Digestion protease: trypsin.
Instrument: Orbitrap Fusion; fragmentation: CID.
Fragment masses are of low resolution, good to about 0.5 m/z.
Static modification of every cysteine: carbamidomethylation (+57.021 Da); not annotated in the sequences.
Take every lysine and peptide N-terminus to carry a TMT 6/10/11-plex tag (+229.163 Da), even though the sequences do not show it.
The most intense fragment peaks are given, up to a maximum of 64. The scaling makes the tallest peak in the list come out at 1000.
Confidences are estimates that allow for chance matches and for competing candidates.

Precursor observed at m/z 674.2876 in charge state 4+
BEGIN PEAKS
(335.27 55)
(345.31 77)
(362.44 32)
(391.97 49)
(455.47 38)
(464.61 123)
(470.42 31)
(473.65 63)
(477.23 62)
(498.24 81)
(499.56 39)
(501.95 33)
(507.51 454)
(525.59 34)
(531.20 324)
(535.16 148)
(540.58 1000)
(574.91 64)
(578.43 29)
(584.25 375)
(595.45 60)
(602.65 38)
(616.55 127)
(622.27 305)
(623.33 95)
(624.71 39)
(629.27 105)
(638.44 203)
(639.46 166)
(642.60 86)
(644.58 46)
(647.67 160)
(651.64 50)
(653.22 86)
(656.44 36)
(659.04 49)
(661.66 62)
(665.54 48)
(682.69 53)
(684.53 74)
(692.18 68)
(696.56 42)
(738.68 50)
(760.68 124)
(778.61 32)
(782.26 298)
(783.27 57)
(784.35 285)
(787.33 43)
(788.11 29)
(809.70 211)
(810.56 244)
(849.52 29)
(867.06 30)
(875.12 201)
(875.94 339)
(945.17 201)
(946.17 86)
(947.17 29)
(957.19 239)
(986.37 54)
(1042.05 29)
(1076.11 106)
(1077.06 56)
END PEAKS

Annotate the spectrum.
y2: 335.27
y4: 535.16
y5: 622.27
y6: 782.26
y7: 945.17
y8: 1076.11
y13++: 849.52
y15++: 986.37
b1: 345.31
b3: 595.45
b8++: 616.55
b10++: 760.68
b10+++: 507.51
b11++: 809.70
b11+++: 540.58
b12+++: 584.25
b13++: 957.19
b13+++: 638.44
y5 iso1: 623.33
y6 iso1: 783.27
y7 iso1: 946.17
y8 iso1: 1077.06

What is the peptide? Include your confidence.
1. DLHQNCPHCQVMYCSAECR (0.99)

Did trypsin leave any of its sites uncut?
The peptide contains none.

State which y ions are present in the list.
y2, y4, y5, y6, y7, y8, y13 and y15.

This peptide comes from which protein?
Protein-lysine N-trimethyltransferase SMYD5 (SMYD5, Q6GMV2), residues 106 to 124.

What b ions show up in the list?
b1, b3, b8, b10, b11, b12 and b13.